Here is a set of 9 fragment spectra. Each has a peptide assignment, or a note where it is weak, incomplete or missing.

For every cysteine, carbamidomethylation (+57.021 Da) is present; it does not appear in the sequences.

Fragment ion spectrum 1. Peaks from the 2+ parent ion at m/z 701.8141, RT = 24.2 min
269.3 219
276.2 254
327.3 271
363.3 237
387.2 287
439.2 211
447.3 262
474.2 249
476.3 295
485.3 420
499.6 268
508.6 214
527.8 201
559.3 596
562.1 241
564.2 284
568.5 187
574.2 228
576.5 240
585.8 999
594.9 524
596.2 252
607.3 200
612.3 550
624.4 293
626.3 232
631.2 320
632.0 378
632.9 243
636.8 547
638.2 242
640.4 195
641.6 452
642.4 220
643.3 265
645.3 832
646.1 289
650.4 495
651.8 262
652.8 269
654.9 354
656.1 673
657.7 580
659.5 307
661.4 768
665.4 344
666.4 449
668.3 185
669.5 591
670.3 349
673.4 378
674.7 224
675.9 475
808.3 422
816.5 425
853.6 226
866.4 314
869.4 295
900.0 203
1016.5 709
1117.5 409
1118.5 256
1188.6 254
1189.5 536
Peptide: ITATM(+15.99)DDM(+31.99)LSTR - 85%
Calculated mass: 1401.6116 Da; Mass error: +1.5 ppm; Cleavages seen: 8 of 11; Protein match: AT-rich interactive domain-containing protein 1A (Arid1a, A2BH40); Location: 1905-1916; Residues whose order the peaks leave open: D6-M8, T11-R12
Peak assignments: [(276.2, "y2"), (363.3, "y3"), (387.2, "b4"), (476.3, "y4"), (559.3, "y9++"), (594.9, "y10++"), (645.3, "y11++"), (869.4, "y7"), (1016.5, "y8"), (1117.5, "y9"), (1118.5, "y9 isotope"), (1188.6, "y10")]

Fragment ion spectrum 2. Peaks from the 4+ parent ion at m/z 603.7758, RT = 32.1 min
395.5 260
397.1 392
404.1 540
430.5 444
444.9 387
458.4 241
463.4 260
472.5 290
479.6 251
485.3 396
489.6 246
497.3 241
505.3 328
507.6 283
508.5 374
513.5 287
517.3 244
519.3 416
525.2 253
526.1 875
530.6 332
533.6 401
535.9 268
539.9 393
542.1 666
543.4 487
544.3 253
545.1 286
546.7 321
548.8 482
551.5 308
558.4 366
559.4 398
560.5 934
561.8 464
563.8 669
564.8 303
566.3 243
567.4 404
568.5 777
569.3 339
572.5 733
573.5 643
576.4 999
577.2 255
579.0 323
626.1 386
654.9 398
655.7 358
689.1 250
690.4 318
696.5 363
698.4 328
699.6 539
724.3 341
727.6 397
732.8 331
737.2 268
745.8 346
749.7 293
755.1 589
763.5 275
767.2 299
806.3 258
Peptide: no peptide assigned

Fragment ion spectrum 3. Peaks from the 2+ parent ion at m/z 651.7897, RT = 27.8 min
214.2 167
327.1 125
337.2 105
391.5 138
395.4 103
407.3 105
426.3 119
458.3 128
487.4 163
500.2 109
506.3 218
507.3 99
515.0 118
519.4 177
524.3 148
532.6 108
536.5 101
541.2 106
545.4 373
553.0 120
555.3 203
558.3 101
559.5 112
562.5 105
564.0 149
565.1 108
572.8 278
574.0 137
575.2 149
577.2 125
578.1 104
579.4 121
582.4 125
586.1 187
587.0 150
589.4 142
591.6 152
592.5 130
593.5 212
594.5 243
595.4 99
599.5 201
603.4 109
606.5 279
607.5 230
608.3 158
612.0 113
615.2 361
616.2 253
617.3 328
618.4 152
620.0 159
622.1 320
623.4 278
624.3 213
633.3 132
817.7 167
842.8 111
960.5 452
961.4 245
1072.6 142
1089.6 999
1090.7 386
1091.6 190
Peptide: unidentified

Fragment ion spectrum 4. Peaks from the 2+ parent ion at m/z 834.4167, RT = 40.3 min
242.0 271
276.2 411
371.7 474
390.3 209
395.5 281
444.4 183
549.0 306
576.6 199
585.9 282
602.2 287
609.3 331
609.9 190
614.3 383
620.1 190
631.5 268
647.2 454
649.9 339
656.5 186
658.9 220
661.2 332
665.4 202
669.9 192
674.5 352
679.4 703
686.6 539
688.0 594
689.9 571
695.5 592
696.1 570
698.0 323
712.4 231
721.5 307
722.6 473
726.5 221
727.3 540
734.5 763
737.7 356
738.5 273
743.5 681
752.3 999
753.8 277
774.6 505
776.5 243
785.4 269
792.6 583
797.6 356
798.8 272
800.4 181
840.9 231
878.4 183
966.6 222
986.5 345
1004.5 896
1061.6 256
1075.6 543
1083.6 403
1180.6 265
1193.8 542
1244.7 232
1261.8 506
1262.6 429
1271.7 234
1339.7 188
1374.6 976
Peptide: SADTLW(+31.99)GIQKELQF - 30%
Peak assignments: [(276.2, "y2-H2O"), (390.3, "y3-NH3"), (444.4, "y7-H2O++"), (631.5, "b11++"), (698.0, "y11++"), (792.6, "y6"), (986.5, "b9-H2O"), (1004.5, "b9"), (1180.6, "y9"), (1244.7, "b11-NH3"), (1261.8, "b11"), (1262.6, "b11 isotope"), (1374.6, "b12")]

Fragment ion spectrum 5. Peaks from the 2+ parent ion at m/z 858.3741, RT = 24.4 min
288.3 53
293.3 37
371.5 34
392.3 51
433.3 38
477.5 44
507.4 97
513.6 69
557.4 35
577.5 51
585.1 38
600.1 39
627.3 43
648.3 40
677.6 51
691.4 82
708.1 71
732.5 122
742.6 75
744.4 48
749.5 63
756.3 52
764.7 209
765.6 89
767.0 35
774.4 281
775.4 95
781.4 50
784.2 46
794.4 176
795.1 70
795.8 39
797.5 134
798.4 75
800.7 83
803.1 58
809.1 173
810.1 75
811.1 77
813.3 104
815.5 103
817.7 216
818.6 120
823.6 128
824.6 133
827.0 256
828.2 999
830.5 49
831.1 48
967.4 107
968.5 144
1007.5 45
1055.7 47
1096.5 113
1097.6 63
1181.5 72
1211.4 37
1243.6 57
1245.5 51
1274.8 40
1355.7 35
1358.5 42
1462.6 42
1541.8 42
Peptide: STGGGLM(+31.99)EEMNAM(+15.99)LAR - 35%
Peak assignments: [(577.5, "y5"), (691.4, "y6"), (764.7, "y14++"), (1007.5, "b10-H2O"), (1243.6, "y10"), (1541.8, "b15")]

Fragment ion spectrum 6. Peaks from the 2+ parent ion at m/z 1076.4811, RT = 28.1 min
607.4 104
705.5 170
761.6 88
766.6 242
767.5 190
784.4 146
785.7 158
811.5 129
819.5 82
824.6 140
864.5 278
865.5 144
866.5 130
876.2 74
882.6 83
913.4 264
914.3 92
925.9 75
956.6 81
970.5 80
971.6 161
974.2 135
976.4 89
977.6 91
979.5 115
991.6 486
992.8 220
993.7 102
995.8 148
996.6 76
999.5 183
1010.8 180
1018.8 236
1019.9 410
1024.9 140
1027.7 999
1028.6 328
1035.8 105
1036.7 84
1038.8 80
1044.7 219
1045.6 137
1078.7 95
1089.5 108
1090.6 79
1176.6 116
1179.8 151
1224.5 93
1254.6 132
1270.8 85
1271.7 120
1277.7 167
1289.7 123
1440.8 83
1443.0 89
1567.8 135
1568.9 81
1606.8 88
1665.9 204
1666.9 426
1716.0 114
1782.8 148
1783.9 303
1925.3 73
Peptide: NPQM(+15.99)PQYTSPQPGSALS(+79.97)PR - 55%; or NP(+15.99)QMPQYTSPQPGSALS(+79.97)PR - 30%; or NPQM(+15.99)PQYTSPQPGS(+79.97)ALSPR - 5%
Protein match: AT-rich interactive domain-containing protein 1A (Arid1a, A2BH40); Location: 757-775
Peak assignments, assuming the first: [(766.6, "y8-H3PO4"), (767.5, "y7"), (864.5, "y8"), (865.5, "y8 isotope"), (970.5, "y18-H3PO4++"), (976.4, "b8"), (991.6, "y10-H3PO4"), (992.8, "y10-H3PO4 isotope"), (1019.9, "y18++"), (1027.7, "prec-H3PO4++"), (1078.7, "y11-H3PO4"), (1176.6, "y11"), (1179.8, "y12-H3PO4"), (1270.8, "b11-H2O"), (1271.7, "b11-NH3"), (1277.7, "y12"), (1440.8, "y13"), (1568.9, "y14"), (1665.9, "y15")]

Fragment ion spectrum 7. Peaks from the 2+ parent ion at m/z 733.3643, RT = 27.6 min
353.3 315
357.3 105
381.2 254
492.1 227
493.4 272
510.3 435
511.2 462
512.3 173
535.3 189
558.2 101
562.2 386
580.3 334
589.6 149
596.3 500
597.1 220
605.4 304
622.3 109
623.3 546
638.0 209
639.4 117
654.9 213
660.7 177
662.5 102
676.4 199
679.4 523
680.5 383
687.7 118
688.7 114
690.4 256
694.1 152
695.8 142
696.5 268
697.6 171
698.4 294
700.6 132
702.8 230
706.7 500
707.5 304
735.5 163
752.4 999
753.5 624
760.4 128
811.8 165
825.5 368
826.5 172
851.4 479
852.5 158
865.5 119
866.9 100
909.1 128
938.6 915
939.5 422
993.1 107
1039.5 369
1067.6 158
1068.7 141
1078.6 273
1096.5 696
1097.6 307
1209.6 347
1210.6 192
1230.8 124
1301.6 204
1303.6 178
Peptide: QQLGTSVELEM(+31.99)AK - 85%
Calculated mass: 1464.7130 Da; Mass error: +0.7 ppm; Cleavages seen: 9 of 12; Protein match: Tropomodulin-3 (Tmod3, Q9JHJ0); Location: 295-307; Residues whose order the peaks leave open: M11-K13
Peak assignments: [(353.3, "b3-NH3"), (381.2, "y3"), (510.3, "y4"), (605.4, "y11++"), (623.3, "y5"), (752.4, "y6"), (753.5, "y6 isotope"), (851.4, "y7"), (852.5, "y7 isotope"), (938.6, "y8"), (939.5, "y8 isotope"), (1039.5, "y9"), (1067.6, "b10-H2O"), (1096.5, "y10"), (1097.6, "y10 isotope"), (1209.6, "y11"), (1210.6, "y11 isotope"), (1301.6, "b12-H2O")]

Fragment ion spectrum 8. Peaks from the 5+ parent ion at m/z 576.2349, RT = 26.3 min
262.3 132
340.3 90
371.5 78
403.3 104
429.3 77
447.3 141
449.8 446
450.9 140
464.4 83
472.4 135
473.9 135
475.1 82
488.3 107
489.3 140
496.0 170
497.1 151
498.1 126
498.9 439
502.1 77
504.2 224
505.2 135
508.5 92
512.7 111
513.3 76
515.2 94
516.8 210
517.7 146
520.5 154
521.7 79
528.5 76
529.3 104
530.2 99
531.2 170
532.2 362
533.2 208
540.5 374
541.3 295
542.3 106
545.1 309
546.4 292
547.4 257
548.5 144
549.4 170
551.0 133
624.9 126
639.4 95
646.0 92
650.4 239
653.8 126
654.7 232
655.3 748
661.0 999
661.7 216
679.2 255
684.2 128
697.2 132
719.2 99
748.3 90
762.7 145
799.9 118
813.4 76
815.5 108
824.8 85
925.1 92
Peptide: no confident match

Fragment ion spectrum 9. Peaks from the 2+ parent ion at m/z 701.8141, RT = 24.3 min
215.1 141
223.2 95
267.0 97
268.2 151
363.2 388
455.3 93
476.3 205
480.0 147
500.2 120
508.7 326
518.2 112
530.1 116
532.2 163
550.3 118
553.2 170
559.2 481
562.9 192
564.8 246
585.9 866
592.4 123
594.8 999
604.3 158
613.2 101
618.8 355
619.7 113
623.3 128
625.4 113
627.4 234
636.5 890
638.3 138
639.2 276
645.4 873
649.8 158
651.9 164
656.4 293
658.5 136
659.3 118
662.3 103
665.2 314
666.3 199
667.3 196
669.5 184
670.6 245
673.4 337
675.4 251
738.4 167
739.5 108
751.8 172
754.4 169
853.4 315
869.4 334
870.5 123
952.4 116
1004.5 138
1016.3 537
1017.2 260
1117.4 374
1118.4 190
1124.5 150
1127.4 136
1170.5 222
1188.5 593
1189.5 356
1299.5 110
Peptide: ITATM(+31.99)DDM(+15.99)LSTR - 90%
Calculated mass: 1401.6116 Da; Mass error: +1.5 ppm; Cleavages seen: 10 of 11; Protein match: AT-rich interactive domain-containing protein 1A (Arid1a, A2BH40); Location: 1905-1916; Residues whose order the peaks leave open: T11-R12
Peak assignments: [(215.1, "b2"), (268.2, "b3-H2O"), (363.2, "y3"), (476.3, "y4"), (508.7, "y8++"), (532.2, "b5-H2O"), (550.3, "b5"), (559.2, "y9++"), (594.8, "y10++"), (623.3, "y5"), (645.4, "y11++"), (665.2, "b6"), (738.4, "y6"), (853.4, "y7"), (1016.3, "y8"), (1017.2, "y8 isotope"), (1117.4, "y9"), (1118.4, "y9 isotope"), (1127.4, "b10"), (1170.5, "y10-H2O"), (1188.5, "y10"), (1189.5, "y10 isotope")]

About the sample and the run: The sample analysed here came from Mus musculus. Recorded for this sample: strain: E14; material: embryonic stem cells; extract: formaldehyde cross-linked FLAG affinity purification eluate, all gel bands. enzyme=trypsin. Run on LTQ Orbitrap Velos, fragmented with CID. Low-resolution MS/MS; allow 0.5 m/z on fragment masses.